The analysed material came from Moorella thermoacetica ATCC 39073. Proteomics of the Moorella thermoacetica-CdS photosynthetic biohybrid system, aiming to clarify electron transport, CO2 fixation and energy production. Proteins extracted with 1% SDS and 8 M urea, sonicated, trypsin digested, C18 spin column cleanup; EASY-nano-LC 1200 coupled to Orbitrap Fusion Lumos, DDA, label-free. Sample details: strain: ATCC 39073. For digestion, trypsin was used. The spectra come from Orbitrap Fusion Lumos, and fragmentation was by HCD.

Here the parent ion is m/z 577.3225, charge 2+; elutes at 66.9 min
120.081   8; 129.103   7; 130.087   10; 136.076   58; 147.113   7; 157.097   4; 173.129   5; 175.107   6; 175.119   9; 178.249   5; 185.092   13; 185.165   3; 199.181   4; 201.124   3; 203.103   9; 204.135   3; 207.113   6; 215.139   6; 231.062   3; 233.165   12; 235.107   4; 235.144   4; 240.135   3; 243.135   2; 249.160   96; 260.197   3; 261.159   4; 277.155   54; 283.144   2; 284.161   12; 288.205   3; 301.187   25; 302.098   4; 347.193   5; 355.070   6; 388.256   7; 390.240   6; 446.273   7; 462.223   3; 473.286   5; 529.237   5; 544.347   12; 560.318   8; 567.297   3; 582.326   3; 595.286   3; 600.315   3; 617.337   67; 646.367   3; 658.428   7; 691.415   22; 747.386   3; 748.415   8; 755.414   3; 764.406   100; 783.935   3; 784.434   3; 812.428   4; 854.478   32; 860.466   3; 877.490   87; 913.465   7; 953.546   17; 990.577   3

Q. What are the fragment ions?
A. F immonium at 120.081 | Y immonium at 136.076 | y1 at 175.119 | internal IF-CO at 233.165 | a2 at 249.160 | internal IF at 261.159 | b2 at 277.155 | y2 at 288.205 | b3 at 390.240 | y4 at 473.286 | y5 at 560.318 | y6-NH3 at 600.315 | y6 at 617.337 | y7-NH3 at 747.386 | y7 at 764.406 | y8-NH3 at 860.466 | y8 at 877.490 | y9 at 990.577

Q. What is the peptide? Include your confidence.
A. YIIFGSGQIR
Est. probability: 0.99
Could also be: nothing close

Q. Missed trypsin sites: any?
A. Missed cleavages: none.

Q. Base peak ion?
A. The ion at m/z 764.406 is y7, corresponding to the last 7 residues (FGSGQIR), charge 1+.

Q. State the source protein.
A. Gamma-glutamyl phosphate reductase (proA, Q2RKZ6), residues 408 to 417; number of other genes with the same peptide: 1.

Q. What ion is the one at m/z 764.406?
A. m/z 764.406 represents y7, namely the last 7 residues (FGSGQIR), charge 1+.